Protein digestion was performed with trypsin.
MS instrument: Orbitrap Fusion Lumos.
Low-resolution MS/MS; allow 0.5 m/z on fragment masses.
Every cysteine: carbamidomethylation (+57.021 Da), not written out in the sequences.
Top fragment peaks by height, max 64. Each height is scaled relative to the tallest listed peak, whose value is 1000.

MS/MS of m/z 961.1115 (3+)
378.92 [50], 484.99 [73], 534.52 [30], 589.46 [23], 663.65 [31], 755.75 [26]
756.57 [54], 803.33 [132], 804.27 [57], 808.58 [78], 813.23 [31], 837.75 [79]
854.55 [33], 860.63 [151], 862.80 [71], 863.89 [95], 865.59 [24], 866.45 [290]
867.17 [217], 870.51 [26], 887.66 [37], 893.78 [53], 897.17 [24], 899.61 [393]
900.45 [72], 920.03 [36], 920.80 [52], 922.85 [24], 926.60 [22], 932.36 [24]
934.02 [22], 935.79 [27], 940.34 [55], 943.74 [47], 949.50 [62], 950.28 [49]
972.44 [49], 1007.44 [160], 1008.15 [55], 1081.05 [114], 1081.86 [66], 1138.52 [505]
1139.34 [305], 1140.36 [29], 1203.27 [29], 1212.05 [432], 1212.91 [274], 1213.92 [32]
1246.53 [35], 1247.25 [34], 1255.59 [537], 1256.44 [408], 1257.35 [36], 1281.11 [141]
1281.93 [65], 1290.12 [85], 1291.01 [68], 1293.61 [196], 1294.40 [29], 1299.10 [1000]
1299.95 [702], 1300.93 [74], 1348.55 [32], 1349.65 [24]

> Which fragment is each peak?
ion	m/z
y7	756.57
y16++	863.89
y24+++	866.45
y17++	920.03
y19++	1007.44
y21++ or b11-H2O	1138.52
y22++	1212.05

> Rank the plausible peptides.
DAVSSFDM[Oxidation]SSITDALEEVPDPSRPGSR, probability 99%

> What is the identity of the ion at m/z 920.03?
m/z 920.03 represents y17++, namely the last 17 residues (ITDALEEVPDPSRPGSR), charge 2+.

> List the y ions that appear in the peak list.
y7, y16, y17, y19, y22 and y24.

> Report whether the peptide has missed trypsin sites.
None present.